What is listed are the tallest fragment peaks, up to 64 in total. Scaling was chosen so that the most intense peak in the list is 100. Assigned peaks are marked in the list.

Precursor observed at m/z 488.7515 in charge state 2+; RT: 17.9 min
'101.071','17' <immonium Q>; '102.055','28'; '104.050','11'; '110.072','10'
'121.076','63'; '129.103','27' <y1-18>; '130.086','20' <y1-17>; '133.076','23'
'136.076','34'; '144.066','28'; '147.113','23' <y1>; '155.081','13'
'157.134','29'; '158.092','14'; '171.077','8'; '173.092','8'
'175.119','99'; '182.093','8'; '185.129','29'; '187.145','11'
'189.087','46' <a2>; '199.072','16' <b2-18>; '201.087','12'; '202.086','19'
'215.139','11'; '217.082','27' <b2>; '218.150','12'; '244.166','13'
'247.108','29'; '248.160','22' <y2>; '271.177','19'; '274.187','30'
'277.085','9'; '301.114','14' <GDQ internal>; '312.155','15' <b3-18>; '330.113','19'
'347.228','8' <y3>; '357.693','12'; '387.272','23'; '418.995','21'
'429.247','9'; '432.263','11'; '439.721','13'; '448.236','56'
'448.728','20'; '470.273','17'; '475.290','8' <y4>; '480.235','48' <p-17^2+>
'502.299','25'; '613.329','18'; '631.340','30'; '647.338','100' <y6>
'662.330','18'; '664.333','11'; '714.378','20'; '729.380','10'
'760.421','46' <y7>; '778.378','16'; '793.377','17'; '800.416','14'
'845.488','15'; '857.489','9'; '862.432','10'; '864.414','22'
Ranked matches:
* DTIGDQVTK - 0.99
PTMs: none; Molecular formula: C40H69N11O17; Monoisotopic mass: 975.4873 Da; Intensity explained: 30%; Cleavages seen: 6 of 8; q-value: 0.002; Measured neutral mass: 975.488 Da; Residues whose order the peaks leave open: D1-T2, G4-D5

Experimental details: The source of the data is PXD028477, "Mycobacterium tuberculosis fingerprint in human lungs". The study's record names Homo sapiens and Mycobacterium tuberculosis H37Rv. Conditions of this sample: material: exhaled breath condensate; extract: total protein, trypsin digest. enzyme=trypsin. Acquired on Q Exactive HF-X.